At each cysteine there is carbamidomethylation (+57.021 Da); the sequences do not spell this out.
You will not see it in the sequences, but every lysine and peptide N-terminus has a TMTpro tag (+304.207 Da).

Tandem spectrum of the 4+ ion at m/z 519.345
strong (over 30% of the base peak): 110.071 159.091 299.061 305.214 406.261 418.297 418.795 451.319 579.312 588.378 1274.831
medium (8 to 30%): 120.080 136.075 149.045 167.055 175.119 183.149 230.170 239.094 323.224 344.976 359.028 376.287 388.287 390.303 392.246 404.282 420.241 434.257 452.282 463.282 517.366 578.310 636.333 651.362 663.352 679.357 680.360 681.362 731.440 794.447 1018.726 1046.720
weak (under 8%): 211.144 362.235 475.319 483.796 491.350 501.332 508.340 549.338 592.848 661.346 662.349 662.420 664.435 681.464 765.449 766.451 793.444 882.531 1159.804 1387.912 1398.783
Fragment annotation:
m/z 451.319: y1+ +K
m/z 588.378: y2+ +H
m/z 404.282: b1+ +V
m/z 418.795: b2++ +K
m/z 1046.720: b4+ +PI
m/z 1159.804: b5+ +I
m/z 1274.831: b6+ +D
m/z 1387.912: b7+ +L
m/z 376.287: a1+
m/z 1018.726: a4+
m/z 110.071: imm. H
m/z 305.214: tag ion
Best match: VKPIIDLVHK - 0.99
Mods: only the fixed ones | Calculated mass: 2073.3496 Da | Cleavages seen: 8 of 9 | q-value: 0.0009 | Species: Mus musculus | Residues whose order the peaks leave open: P3-I4

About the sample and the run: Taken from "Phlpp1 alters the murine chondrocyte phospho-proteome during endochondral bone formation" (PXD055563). The sample material stems from Mus musculus. The sample: material: chondrocytes; extract: total protein (unenriched); fraction: 12. Digestion: trypsin. The instrument in this experiment was Orbitrap Fusion Lumos.